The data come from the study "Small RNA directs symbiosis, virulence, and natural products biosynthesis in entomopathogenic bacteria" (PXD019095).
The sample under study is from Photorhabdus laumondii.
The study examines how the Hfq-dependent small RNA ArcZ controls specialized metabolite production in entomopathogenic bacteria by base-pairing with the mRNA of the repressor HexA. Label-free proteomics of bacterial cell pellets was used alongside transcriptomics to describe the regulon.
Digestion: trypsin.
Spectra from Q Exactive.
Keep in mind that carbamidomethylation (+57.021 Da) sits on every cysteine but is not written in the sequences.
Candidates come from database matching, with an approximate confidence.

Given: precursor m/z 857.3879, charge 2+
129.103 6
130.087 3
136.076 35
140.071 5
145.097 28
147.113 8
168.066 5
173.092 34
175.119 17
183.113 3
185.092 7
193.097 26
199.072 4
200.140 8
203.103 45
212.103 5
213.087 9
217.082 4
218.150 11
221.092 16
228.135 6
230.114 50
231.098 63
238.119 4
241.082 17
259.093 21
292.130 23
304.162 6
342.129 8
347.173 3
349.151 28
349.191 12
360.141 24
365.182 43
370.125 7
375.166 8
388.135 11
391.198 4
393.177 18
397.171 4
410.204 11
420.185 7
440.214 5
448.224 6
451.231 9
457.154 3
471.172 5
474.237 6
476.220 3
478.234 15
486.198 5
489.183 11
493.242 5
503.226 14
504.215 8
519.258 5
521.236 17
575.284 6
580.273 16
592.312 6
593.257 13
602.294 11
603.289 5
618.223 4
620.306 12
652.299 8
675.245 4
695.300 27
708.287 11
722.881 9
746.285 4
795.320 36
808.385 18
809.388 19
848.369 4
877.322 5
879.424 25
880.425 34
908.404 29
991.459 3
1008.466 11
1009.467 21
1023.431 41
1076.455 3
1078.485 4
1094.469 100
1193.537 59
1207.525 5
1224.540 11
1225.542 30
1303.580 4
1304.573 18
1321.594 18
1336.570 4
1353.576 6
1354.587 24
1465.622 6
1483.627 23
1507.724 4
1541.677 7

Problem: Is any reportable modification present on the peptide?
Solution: Nope.

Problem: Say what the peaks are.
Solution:
- 147.113: y1 +K
- 218.150: y2 +A
- 349.191: y3 +M
- 478.234: y4 +E
- 593.257: y5 +D
- 708.287: y6 +D
- 795.320: y7 +S
- 908.404: y8 +L
- 1023.431: y9 +D
- 1094.469: y10 +A
- 1193.537: y11 +V
- 1321.594: y12 +Q
- 1541.677: y14 +GY
- 173.092: b2 +TA
- 230.114: b3 +G
- 393.177: b4 +Y
- 521.236: b5 +Q
- 620.306: b6 +V
- 129.103: y1-H2O
- 130.087: y1-NH3
- 200.140: y2-H2O
- 1076.455: y10-H2O
- 1303.580: y12-H2O
- 1304.573: y12-NH3
- 652.299: y12-H2O 2+
- 212.103: b3-H2O
- 375.166: b4-H2O
- 503.226: b5-H2O
- 602.294: b6-H2O
- 145.097: a2
- 365.182: a4
- 493.242: a5
- 592.312: a6
- 193.097: GY-CO internal
- 221.092: GY internal
- 228.135: QV internal
- 292.130: YQ internal
- 349.151: GYQ internal
- 391.198: YQV internal
- 420.185: AGYQ internal
- 448.224: GYQV internal
- 136.076: Imm-Y
- 603.289: b6-H2O 13C

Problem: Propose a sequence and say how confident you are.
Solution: TAGYQVADLSDDEMAK (99%)
Probable co-eluting peptide: TEEEESEAIDEFER (2+, m/z 856.86): y1 175.119, b2 231.098, y2 304.162, b3 360.141, y3 451.231, b4 489.183, y4 580.273, b5 618.223, y5 695.300, y6 808.385, y7 879.424, y8 1008.466, y10 1224.540, y11 1353.576